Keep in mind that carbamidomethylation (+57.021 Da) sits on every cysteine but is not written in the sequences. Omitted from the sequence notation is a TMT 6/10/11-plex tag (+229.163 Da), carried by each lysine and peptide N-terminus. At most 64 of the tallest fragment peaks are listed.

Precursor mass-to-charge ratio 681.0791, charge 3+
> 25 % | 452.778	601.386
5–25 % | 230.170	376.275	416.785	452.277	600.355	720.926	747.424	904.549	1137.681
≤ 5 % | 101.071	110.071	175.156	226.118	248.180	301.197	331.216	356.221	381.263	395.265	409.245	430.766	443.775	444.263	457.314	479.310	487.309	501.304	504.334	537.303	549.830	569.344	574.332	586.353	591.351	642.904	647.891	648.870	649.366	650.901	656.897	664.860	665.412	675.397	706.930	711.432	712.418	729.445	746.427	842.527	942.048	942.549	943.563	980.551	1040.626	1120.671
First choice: TTKDPPTLQPQK
ID confidence: very strong
Close rivals: n/a
Elemental formula: C83[13C]12H160N19[15N]3O26 | Calculated monoisotopic mass: 2040.2188 Da | Share of listed intensity explained: 81% | Cleavages seen: 10 of 11 | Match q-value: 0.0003 | Organism: Gallus gallus | Measured neutral mass: 2040.215 Da | Order taken from the database: T2-K3
Peak identities: [(101.07, "imm Q"), (226.12, "internal QP"), (230.17, "whole tag"), (301.20, "y3^2"), (331.22, "b1"), (376.28, "y1"), (395.27, "b3^2"), (409.25, "internal PPTL"), (443.78, "b4-H2O^2"), (444.26, "b4-NH3^2"), (452.78, "b4^2"), (487.31, "y2-NH3"), (501.30, "b5^2"), (504.33, "y2"), (537.30, "internal PPTLQ"), (549.83, "b6^2"), (569.34, "y8^2"), (591.35, "b7-H2O^2"), (600.36, "b7^2"), (601.39, "y3"), (647.89, "b8-H2O^2"), (656.90, "b8^2"), (675.40, "parent-NH3^3"), (711.43, "y4-H2O"), (712.42, "y4-NH3"), (720.93, "b9^2"), (729.45, "y4"), (842.53, "y5"), (904.55, "b4"), (1040.63, "y7"), (1137.68, "y8")]

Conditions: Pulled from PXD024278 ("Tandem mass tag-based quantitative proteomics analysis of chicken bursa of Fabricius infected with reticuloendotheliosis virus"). Material from Gallus gallus was analysed. Sample conditions: strain: specific-pathogen-free chicken; material: bursa of Fabricius; fraction: 8. Cleaved with trypsin. Fragmentation was carried out by HCD, with Q Exactive Plus as the instrument.